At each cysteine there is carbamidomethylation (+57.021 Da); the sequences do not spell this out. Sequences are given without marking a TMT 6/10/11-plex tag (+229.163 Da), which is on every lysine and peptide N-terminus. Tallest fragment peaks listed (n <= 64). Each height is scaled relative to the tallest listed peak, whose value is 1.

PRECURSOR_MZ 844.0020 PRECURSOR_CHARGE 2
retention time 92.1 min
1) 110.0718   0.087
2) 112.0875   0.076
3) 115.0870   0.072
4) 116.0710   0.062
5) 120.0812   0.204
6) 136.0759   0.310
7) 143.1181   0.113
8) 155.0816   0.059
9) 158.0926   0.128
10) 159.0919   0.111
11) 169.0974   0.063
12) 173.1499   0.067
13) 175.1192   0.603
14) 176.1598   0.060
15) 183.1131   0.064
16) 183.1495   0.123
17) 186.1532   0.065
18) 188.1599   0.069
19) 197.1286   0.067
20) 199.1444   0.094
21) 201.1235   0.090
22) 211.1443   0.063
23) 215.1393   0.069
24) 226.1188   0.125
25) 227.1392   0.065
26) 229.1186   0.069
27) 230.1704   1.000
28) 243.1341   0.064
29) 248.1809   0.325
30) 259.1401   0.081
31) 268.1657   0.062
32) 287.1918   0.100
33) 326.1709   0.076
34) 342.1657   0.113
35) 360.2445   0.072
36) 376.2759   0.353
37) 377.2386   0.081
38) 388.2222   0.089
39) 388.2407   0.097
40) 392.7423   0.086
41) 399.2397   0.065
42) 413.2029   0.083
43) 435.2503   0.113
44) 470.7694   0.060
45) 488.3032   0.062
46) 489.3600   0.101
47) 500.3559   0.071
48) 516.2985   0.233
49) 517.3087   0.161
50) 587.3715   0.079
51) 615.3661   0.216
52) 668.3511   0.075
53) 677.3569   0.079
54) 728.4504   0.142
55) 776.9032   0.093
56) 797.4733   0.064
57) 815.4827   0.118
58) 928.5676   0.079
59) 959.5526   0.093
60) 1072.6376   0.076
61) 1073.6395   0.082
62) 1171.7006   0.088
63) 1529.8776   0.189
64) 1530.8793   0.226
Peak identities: y(1) = 175.1192; y(4) = 517.3087; y(8) = 959.5526; y(9) = 1072.6376; y(10) = 1171.7006; b(1) = 287.1918; b(2) = 388.2407; b(3) = 516.2985; b(4) = 615.3661; b(5) = 728.4504; b(6) = 815.4827; b(7) = 928.5676; y(1)-NH3 = 158.0926; y(2)-NH3 = 259.1401; b(6)-H2O = 797.4733; a(2) = 360.2445; a(3) = 488.3032; a(4) = 587.3715; R-NH3 immonium = 112.0875; intact tag = 230.1704; y(9)+i = 1073.6395
Candidates:
#1 GTQVISLLEQLTR (secure, 99%)
PTMs: only the fixed ones | Precursor error: +0.9 ppm | Matched intensity: 44% | Bond coverage: 9 of 12 | Source protein: Ribosome-binding factor A (rbfA, Q31RD2) | Taxon: Synechococcus elongatus | Precursor neutral mass: 1685.989 Da | Order taken from the database: L8-E9, Q10-T12

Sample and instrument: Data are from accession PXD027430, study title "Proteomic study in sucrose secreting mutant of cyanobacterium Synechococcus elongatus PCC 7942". The sample comes from Synechococcus elongatus PCC 7942 = FACHB-805. Cleavage enzyme: trypsin. Measured on Q Exactive HF.